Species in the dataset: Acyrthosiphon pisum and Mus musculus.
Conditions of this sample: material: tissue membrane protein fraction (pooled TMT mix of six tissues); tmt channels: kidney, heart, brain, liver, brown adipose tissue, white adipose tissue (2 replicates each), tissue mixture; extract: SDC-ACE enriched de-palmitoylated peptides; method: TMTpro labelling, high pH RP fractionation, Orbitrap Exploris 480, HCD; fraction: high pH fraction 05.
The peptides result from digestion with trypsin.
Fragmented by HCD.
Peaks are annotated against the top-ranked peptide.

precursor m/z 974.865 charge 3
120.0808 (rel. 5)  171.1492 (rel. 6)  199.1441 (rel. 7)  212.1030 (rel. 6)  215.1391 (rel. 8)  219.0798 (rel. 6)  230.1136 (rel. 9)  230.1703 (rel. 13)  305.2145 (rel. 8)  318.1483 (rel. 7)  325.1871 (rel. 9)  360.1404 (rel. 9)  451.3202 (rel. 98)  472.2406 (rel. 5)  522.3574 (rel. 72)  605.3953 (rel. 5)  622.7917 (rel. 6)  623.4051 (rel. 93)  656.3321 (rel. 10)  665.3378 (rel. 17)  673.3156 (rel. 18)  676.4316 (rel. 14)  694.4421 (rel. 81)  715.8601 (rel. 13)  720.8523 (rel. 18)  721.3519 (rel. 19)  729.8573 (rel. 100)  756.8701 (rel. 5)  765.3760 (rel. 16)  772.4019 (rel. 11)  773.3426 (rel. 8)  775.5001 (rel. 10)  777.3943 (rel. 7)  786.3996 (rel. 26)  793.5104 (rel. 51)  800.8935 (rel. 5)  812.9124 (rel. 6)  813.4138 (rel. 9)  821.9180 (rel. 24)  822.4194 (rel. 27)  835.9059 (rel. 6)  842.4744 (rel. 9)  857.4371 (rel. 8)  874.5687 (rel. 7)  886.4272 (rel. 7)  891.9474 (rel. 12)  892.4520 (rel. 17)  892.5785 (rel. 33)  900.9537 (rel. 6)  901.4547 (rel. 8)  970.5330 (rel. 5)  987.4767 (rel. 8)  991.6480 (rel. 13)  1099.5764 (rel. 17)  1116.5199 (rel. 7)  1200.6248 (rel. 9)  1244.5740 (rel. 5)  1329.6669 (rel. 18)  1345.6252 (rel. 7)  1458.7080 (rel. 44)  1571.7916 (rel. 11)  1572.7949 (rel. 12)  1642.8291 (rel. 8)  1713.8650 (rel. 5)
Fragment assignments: 171.15 -> internal VV-CO, 199.14 -> internal VV, 212.10 -> internal TQ-H2O, 215.14 -> b2, 219.08 -> internal SM, 230.11 -> internal TQ, 305.21 -> intact tag, 318.15 -> internal SMV, 325.19 -> b3-H2O, 360.14 -> internal ETE, 451.32 -> y1, 472.24 -> b4, 522.36 -> y2, 605.40 -> y3-H2O, 623.41 -> y3, 656.33 -> b11-H2O++, 665.34 -> b11++, 676.43 -> y4-H2O, 694.44 -> y4, 720.85 -> b12-H2O++, 721.35 -> b12-H2O++ isotope, 729.86 -> b12++, 775.50 -> y5-H2O, 777.39 -> b13-H2O++, 786.40 -> b13++, 793.51 -> y5, 812.91 -> b14-H2O++, 813.41 -> b14-H2O++ isotope, 821.92 -> b14++, 822.42 -> b14++ isotope, 842.47 -> b7, 857.44 -> b15++, 874.57 -> y6-H2O, 891.95 -> b16-H2O++, 892.45 -> b16-H2O++ isotope, 892.58 -> y6, 900.95 -> b16++, 901.45 -> b16++ isotope, 970.53 -> b8, 991.65 -> y7, 1099.58 -> b9, 1200.62 -> b10, 1329.67 -> b11, 1458.71 -> b12, 1571.79 -> b13, 1572.79 -> b13 isotope, 1642.83 -> b14, 1713.87 -> b15
Match: ITQETIRQETEEIAASMVVVATAK(tmtpro) (confident, 99%)
Calculated mass: 2921.5704 Da | Intensity explained: 88% | Backbone bonds with an ion: 19 of 23 | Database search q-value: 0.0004 | Protein match: Titin (Ttn, A2ASS6) | Protein positions: 551-574 | Observed mass: 2921.573 Da